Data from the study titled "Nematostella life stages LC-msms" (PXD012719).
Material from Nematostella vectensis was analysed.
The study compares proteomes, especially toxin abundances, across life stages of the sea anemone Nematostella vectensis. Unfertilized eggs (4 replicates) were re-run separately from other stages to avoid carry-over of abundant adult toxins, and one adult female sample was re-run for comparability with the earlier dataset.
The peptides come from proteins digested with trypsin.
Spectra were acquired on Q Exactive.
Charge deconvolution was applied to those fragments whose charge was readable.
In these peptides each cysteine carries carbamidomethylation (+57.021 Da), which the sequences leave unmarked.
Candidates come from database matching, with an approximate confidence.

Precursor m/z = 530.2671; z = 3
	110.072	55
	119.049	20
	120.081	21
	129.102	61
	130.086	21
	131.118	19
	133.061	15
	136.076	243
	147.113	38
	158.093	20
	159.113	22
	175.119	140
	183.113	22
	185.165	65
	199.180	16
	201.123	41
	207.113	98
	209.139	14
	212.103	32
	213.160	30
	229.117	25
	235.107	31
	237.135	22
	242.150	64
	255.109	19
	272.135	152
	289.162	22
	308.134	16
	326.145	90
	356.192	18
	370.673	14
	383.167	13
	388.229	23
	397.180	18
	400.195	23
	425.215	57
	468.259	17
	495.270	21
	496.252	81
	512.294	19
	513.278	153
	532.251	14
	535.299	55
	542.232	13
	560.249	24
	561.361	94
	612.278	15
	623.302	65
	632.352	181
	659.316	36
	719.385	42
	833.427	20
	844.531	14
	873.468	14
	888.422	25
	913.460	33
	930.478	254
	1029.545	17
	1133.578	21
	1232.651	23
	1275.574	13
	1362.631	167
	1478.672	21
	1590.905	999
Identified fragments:
y1 175.119
y3 388.229
y4 535.299
y5 632.352
y6 719.385
y7 833.427
y8 930.478
y9 1029.545
b2 235.107
b5 560.249
b6 659.316
y1-NH3 158.093
y8-NH3 913.460
b5-H2O 542.232
a2 207.113
a5 532.251
int(STH-H2O) 308.134
int(STH) 326.145
int(ASTH) 397.180
int(STHV) 425.215
imm(H) 110.072
imm(F) 120.081
imm(Y) 136.076
Possible identities:
* YASTHVPNSPFNVR - confident
Mods: none; Molecular formula: C71H105N21O21; Mass error: +0.1 ppm; Matched intensity: 37%; Bonds covered: 9 of 13; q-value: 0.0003; Protein: Calponin-homology (CH) domain-containing protein (NEMVEDRAFT_v1g239614, A7RNL3); Residues: 1750-1763; Neutral mass: 1587.779 Da